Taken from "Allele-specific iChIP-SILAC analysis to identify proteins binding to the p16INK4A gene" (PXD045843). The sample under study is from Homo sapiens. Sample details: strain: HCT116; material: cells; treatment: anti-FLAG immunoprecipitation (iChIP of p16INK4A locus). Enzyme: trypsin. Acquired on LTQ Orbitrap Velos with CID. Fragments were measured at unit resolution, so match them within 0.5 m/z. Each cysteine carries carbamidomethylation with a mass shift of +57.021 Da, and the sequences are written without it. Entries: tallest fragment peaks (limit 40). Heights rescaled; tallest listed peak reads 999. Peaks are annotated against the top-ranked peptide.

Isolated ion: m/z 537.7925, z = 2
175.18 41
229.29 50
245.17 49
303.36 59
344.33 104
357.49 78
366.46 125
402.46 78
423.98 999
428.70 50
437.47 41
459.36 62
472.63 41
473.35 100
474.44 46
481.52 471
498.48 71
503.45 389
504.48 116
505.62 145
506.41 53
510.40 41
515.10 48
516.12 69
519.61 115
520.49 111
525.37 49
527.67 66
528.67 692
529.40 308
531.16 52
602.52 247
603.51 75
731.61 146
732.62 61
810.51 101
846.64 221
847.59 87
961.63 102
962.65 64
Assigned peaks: no ion series assigned
Assignment: no peptide assigned
Observed mass: 1073.570 Da